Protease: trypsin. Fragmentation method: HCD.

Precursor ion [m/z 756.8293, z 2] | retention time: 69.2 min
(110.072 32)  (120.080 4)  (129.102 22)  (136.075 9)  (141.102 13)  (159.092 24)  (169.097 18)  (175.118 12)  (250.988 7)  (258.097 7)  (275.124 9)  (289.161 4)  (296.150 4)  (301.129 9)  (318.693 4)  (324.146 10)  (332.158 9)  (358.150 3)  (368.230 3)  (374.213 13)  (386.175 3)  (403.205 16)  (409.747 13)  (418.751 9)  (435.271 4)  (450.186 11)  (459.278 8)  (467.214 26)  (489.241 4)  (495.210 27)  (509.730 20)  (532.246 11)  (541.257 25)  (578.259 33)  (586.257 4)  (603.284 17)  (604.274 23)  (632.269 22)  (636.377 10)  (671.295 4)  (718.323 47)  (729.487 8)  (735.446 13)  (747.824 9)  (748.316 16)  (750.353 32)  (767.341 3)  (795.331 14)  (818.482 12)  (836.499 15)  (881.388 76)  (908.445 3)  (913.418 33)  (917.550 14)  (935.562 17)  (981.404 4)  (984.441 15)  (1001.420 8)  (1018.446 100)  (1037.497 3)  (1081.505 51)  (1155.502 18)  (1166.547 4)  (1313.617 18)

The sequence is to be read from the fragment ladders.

The 2+ precursor at m/z 756.8293 corresponds to a neutral mass of 1511.644 Da.

For the y series, read from the C-terminus and start from water plus a proton (19.018):
y1 175.118: +156.100 = R
y2 289.161: +114.043 = N
y3 403.205: +114.044 = N
y4 532.246: +129.041 = E
y5 718.323: +186.077 = W
y6 881.388: +163.065 = Y
y7 1018.446: +137.058 = H
y8 1155.502: +137.056 = H
Spacing between the final y ion and MH+: 357.15 = a stretch of undetermined residues

b ladder (N-terminus first), start = proton (1.007):
b? 358.150: +357.143 = a stretch of undetermined residues
b? 495.210: +137.060 = H
b? 632.269: +137.059 = H
b? 795.331: +163.062 = Y
b? 981.404: +186.073 = W

From these steps alone: {357.143}HHYWENNR.

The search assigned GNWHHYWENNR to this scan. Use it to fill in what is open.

GNW accounts for the 357.143 gap (calc. 357.144).
The whole peptide comes to 1511.644 Da, against 1511.644 measured.

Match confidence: 0.99
Annotation: 110.07 [Imm-H], 136.08 [Imm-Y], 159.09 [Imm-W], 175.12 [y_1+], 275.12 [int. HH], 289.16 [y_2+], 296.15 [int. WH-CO], 301.13 [int. NW], 324.15 [int. WH], 358.15 [b_3+], 386.18 [y_3-NH3+], 403.21 [y_3+], 467.21 [a_4+], 495.21 [b_4+], 509.73 [y_7++], 532.25 [y_4+], 578.26 [y_8++], 604.27 [a_5+], 632.27 [b_5+], 671.30 [y_9++], 718.32 [y_5+], 747.82 [precursor-H2O++], 748.32 [precursor-NH3++], 795.33 [b_6+], 881.39 [y_6+], 981.40 [b_7+], 1001.42 [y_7-NH3+], 1018.45 [y_7+], 1155.50 [y_8+]